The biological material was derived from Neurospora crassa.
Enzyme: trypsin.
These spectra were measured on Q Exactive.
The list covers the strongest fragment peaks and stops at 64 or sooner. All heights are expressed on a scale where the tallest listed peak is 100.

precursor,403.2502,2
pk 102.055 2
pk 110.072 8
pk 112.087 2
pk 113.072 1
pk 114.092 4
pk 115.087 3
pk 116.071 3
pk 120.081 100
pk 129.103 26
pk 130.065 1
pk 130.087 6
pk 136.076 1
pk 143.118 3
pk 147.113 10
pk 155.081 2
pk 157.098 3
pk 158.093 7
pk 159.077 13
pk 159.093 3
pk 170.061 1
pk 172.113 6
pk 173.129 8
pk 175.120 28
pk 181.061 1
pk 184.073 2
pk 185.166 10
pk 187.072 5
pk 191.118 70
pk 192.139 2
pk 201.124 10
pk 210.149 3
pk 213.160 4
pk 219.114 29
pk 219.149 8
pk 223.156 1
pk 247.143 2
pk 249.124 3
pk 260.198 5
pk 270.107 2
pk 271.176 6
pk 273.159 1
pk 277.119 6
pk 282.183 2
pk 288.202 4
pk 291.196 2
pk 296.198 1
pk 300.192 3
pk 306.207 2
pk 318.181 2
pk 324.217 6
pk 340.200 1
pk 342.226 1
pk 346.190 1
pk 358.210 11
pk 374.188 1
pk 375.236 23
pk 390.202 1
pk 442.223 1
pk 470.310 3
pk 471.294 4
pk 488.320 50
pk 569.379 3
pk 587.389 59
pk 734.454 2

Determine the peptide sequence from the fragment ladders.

The precursor has m/z 403.2502 and charge 2+, which gives a neutral mass of 804.486 Da.

The y series goes from the C-terminus, and its starting value is water plus a proton (19.018):
y1 175.120: +156.102 = R
y2 288.202: +113.082 = L/I
y3 375.236: +87.034 = S
y4 488.320: +113.084 = L/I
y5 587.389: +99.069 = V
y6 734.454: +147.065 = F
Final y -> MH+: 71.04 = A

Series: b; read from: N-terminus; start: a proton (1.007):
b2 219.114: +218.107 = a gap that could be A + F
b3 318.181: +99.067 = V

Spectrum assigned to AFVISLR (calc. 804.486 Da). These steps cannot tell L from I.

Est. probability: 99%
Assigned peaks: 112.087 imm(R-NH3) | 120.081 imm(F) | 158.093 y1-NH3 | 173.129 int. IS-CO | 175.120 y1 | 185.166 int. VI-CO | 191.118 a2 | 201.124 int. IS | 213.160 int. VI | 219.114 b2 | 219.149 int. FV-CO | 247.143 int. FV | 271.176 y2-NH3 | 282.183 int. VIS-H2O | 288.202 y2 | 300.192 int. VIS | 318.181 b3 | 358.210 y3-NH3 | 375.236 y3 | 470.310 y4-H2O | 471.294 y4-NH3 | 488.320 y4 | 569.379 y5-H2O | 587.389 y5 | 734.454 y6